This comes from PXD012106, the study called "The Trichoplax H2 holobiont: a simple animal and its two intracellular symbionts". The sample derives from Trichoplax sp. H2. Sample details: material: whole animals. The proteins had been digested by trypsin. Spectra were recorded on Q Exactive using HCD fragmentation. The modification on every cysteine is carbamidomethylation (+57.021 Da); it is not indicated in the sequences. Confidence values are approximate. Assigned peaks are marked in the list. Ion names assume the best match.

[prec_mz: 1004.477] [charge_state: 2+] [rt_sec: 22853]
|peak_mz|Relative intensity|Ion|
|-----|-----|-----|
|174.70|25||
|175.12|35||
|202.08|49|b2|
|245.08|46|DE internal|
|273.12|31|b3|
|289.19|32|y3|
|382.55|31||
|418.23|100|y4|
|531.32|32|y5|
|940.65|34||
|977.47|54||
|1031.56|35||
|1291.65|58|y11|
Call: NSADESLNFEEQIIEAAK (confidence 0.90)
Modified residues: none
Elemental formula: C85H134N22O34
Explained intensity: 62%
Bonds covered: 6 of 17
From protein: FERM domain-containing protein (TRIADDRAFT_19795, B3RHY4)
Residues the ladder does not order: N1-S2, D4-L7, N8-I13, A16-K18